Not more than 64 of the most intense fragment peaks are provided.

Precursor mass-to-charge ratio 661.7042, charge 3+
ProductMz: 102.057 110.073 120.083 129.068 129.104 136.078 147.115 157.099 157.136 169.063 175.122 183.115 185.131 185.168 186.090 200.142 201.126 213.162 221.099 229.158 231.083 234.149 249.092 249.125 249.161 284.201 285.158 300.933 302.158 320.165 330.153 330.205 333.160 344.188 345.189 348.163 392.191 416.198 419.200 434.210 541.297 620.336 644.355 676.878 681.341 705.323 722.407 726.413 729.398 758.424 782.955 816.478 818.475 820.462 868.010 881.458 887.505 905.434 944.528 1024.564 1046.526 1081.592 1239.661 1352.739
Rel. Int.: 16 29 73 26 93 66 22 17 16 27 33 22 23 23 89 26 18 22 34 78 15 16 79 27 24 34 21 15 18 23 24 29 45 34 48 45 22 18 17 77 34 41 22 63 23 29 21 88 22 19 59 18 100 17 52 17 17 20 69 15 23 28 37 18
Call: M[Oxidation]TVAIVIGTHGASAEQLLR (prob. 0.99)
PTMs: oxidation on M1 | Elemental formula: C85H147N25O27S | Calculated mass: 1982.0619 Da | Precursor error: +14.5 ppm | Share of listed intensity explained: 50% | Backbone bonds with an ion: 11 of 18 | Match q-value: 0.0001 | Protein's organism: Brochothrix thermosphacta | Precursor neutral mass: 1982.091 Da | Order taken from the database: M1-T2, G8-T9, S13-L18
Interpreted peaks: 102.057: immonium E | 110.073: immonium H | 129.068: internal GA | 157.136: internal AI-CO | 175.122: y1+ | 183.115: internal TV-H2O | 185.131: internal AI | 185.168: internal IV-CO | 201.126: internal TV | 213.162: internal IV | 221.099: a2+ | 231.083: b2-H2O+ | 249.092: b2+ | 284.201: internal VAI | 320.165: a3+ | 330.153: b3-H2O+ | 348.163: b3+ | 419.200: b4+ | 541.297: y10++ | 620.336: y12++ | 676.878: y13++ | 726.413: y14++ | 782.955: y15++ | 816.478: y7+ | 818.475: y16++ | 868.010: y17++ | 887.505: y8+ | 944.528: y9+ | 1081.592: y10+ | 1239.661: y12+ | 1352.739: y13+

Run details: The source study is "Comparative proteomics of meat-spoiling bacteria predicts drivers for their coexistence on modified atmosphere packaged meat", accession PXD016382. Recorded for this sample: material: bacterial cells; medium: meat simulation medium; time: exponential growth phase. The protease here was trypsin. Fragment spectra were generated by HCD and measured on Q Exactive HF-X.